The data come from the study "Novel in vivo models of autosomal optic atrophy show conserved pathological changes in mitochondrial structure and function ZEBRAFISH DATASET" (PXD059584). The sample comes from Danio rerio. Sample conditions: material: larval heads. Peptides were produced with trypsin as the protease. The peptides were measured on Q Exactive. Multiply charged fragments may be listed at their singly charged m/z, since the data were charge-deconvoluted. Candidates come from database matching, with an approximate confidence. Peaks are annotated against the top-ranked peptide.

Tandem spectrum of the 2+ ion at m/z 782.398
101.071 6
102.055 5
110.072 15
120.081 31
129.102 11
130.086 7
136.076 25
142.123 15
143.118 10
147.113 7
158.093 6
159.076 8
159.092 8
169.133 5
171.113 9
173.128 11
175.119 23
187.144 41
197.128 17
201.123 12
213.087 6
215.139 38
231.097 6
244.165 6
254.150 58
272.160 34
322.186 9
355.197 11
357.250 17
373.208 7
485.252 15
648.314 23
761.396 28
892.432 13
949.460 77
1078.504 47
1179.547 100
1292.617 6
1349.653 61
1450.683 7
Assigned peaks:
- imm. E, 102.055
- imm. F, 120.081
- imm. Y, 136.076
- int. GL-CO, 143.118
- y1-NH3, 158.093
- int. TG, 159.076
- int. GL, 171.113
- y1, 175.119
- a2, 187.144
- b2-H2O, 197.128
- int. TE-H2O, 213.087
- b2, 215.139
- int. TE, 231.097
- a3, 244.165
- b3-H2O, 254.150
- b3, 272.160
- y2, 322.186
- int. TGLT, 373.208
- y3, 485.252
- y4, 648.314
- y5, 761.396
- y6, 892.432
- y7, 949.460
- y8, 1078.504
- y9, 1179.547
- y10, 1292.617
- y11, 1349.653
- y12, 1450.683
Peptide: ITGLTEGMLYYFR
Conf.: confident, 99%
Lower-ranked matches: n/a
Modifications: none
Formula: C73H110N16O20S
Share of listed intensity explained: 85%
Bond coverage: 12 of 12
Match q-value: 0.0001
Source protein: Titin isoform X1 (ttn.1, A0AC58GHJ4)
Protein positions: 23939-23951
Residues whose order the peaks leave open: none